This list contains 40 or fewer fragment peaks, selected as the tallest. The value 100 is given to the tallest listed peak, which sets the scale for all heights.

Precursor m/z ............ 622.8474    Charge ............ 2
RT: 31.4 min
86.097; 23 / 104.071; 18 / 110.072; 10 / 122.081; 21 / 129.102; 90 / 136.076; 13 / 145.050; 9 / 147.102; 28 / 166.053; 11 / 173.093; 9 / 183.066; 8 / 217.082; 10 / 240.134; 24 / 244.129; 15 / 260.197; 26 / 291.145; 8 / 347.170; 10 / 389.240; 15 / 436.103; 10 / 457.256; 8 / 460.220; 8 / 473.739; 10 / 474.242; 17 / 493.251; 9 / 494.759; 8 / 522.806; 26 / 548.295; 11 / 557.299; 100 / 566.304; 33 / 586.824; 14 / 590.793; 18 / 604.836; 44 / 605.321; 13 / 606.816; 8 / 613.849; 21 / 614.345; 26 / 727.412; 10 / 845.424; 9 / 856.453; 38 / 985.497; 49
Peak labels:
- 86.097: imm L/I
- 173.093: a2
- 260.197: y2
- 389.240: y3
- 493.251: b8(2+)
- 522.806: y8(2+)
- 548.295: b9-18(2+)
- 557.299: b9(2+)
- 727.412: b6
- 856.453: b7
- 985.497: b8
ID: AEKREIEEKL
Reliability: 0.98
Modifications: none
Elemental formula: C53H93N15O19
Explained intensity: 38%
Bonds covered: 5 of 9
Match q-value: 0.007
Protein match: ADP-ribose pyrophosphatase, mitochondrial (NUDT9, Q9BW91)
Measured neutral mass: 1243.680 Da
Residues the ladder does not order: A1-E2, K3-I6

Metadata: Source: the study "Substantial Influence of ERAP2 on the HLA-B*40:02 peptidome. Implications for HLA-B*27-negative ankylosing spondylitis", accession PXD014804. The sample derives from Homo sapiens. Sample conditions: strain: HMy2.C1R transfected with HLA-B*40:02; material: B lymphoblastoid cells; extract: HLA class I-bound peptides (W6/32 immunoaffinity, acid elution). Sample preparation did not include digestion with a protease. The fragmentation method was HCD, and the measurements were made on Q Exactive.